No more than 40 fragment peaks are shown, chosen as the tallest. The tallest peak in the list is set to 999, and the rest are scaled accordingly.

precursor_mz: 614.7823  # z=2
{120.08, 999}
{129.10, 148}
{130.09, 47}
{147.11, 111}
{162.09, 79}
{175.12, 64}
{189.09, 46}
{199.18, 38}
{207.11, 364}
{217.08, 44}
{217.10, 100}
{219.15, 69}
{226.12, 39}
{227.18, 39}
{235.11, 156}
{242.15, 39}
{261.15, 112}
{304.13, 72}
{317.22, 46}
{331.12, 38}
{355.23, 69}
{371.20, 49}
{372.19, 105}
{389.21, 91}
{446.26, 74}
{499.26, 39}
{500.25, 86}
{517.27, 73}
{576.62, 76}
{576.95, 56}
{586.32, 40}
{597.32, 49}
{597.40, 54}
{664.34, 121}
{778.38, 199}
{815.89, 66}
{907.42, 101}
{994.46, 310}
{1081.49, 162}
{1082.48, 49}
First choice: FSSENFQQNK (secure)
Theoretical neutral mass: 1227.5520 Da | Error: -1.6 ppm | Matched intensity: 79% | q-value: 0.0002 | Organism: Marchantia polymorpha | Neutral mass: 1227.550 Da | Stretches of unproven order: none
Peak assignments:
{120.08, 999} "F immonium"
{129.10, 148} "y1-H2O"
{130.09, 47} "y1-NH3"
{147.11, 111} "y1"
{162.09, 79} "?"
{175.12, 64} "?"
{189.09, 46} "internal SE-CO"
{199.18, 38} "?"
{207.11, 364} "a2"
{217.08, 44} "internal SE"
{217.10, 100} "b2-H2O"
{219.15, 69} "?"
{226.12, 39} "?"
{227.18, 39} "?"
{235.11, 156} "b2"
{242.15, 39} "?"
{261.15, 112} "y2"
{304.13, 72} "b3-H2O"
{317.22, 46} "?"
{331.12, 38} "internal SEN"
{355.23, 69} "?"
{371.20, 49} "y3-H2O"
{372.19, 105} "y3-NH3"
{389.21, 91} "y3"
{446.26, 74} "?"
{499.26, 39} "y4-H2O"
{500.25, 86} "y4-NH3"
{517.27, 73} "y4"
{576.62, 76} "?"
{576.95, 56} "?"
{586.32, 40} "?"
{597.32, 49} "?"
{597.40, 54} "?"
{664.34, 121} "y5"
{778.38, 199} "y6"
{815.89, 66} "?"
{907.42, 101} "y7"
{994.46, 310} "y8"
{1081.49, 162} "y9"
{1082.48, 49} "?"

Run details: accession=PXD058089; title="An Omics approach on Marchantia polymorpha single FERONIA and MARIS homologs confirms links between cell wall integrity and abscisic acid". Sample: Marchantia polymorpha. Recorded for this sample: run type: fraction series; material: thallus with rhizoids; pooled conditions: Tak-1, Tak-2, Mpfer-1, Mpmri-1; extract: strong cation exchange fractionation; fraction: SCX fraction 6. Enzyme used for proteolysis: trypsin. Tandem mass spectra were obtained on Q Exactive Plus by means of HCD fragmentation.